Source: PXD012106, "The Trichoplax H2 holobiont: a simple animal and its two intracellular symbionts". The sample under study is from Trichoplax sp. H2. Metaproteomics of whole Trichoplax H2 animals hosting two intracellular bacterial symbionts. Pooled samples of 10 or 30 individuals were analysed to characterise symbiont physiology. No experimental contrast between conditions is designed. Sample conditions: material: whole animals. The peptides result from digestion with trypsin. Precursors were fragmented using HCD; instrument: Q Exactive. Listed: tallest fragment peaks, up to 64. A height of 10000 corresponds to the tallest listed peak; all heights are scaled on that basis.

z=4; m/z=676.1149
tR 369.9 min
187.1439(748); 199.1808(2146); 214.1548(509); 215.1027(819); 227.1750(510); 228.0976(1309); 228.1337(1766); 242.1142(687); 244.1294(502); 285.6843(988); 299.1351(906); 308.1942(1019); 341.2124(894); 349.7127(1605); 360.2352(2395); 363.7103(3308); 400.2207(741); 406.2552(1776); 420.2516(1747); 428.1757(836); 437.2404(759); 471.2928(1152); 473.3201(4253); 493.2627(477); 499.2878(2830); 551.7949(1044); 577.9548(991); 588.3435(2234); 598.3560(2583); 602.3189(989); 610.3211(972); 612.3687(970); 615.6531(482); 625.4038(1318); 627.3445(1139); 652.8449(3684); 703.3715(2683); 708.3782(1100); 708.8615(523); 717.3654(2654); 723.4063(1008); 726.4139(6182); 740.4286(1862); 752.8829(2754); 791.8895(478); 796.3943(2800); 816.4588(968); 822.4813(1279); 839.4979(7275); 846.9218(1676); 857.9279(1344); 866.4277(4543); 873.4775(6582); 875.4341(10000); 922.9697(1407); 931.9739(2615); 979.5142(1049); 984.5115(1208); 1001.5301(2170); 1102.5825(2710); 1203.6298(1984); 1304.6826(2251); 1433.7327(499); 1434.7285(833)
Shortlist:
- VDKGVVQLLGTSAETTTQGLDDLGKR [99%]
Chemical formula: C114H197N33O42
Backbone bonds with an ion: 21 of 25
From protein: Fructose-bisphosphate aldolase (TRIADDRAFT_38271, B3S803)
Marked peaks: int LL-CO = 199.18; b2+ = 215.10; int LL = 227.18; int VQ = 228.13; int DK = 244.13; y3+ = 360.24; b7++ = 363.71; b4+ = 400.22; b8++ = 420.25; y8++ = 437.24; a5+ = 471.29; y4+ = 473.32; b5+ = 499.29; y10++ = 551.79; y5+ = 588.34; b6+ = 598.36; y11++ = 602.32; y12++ = 652.84; y6+ = 703.37; y13++ = 717.37; b7+ = 726.41; y14++ = 752.88; y15++ = 796.39; y7+ = 816.46; b8+ = 839.50; y16++ = 846.92; y17-H2O++ = 866.43; y8+ = 873.48; y17++ = 875.43; y18-H2O++ = 922.97; y18++ = 931.97; y19-H2O++ = 979.51; y9-NH3+ = 984.51; y9+ = 1001.53; y10+ = 1102.58; y11+ = 1203.63; y12+ = 1304.68; y13+ = 1433.73; y13+ M+1 = 1434.73